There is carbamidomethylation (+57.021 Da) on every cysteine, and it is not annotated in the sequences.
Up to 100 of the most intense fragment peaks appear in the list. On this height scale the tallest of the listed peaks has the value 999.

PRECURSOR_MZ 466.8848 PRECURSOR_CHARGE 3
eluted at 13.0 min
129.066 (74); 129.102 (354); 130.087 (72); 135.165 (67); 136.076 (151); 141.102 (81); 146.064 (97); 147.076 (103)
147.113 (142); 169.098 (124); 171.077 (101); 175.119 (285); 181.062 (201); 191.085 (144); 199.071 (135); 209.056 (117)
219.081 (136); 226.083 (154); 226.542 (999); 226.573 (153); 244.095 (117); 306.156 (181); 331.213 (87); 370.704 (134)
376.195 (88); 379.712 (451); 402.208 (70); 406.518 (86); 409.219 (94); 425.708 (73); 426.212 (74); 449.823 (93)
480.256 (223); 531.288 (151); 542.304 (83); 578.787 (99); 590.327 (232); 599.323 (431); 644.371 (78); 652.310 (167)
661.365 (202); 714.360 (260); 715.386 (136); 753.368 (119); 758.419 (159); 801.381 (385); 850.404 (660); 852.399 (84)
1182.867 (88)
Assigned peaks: 136.076 [Y immonium], 175.119 [y1], 226.083 [b2-H2O], 244.095 [b2], 306.156 [int(PAH)], 409.219 [y3], 425.708 [y8(2+)], 426.212 [y8(2+) isotope], 480.256 [y4], 652.310 [y6], 850.404 [y8]
Putative peptide: ENPAHPTGDAAYR [very strong, 99%]
Modified residues: none
Molecular formula: C59H87N19O21
Theoretical neutral mass: 1397.6324 Da
Error: +0.1 ppm
Backbone bonds with an ion: 6 of 12
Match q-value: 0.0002
Neutral mass: 1397.633 Da
Residues the ladder does not order: E1-N2, P3-H5, P6-T7, G8-D9, A11-Y12

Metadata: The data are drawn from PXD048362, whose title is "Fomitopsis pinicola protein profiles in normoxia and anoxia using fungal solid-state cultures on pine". The sample derives from Fomitopsis pinicola. Cleaved with trypsin. Mass spectrometer: Orbitrap Exploris 480.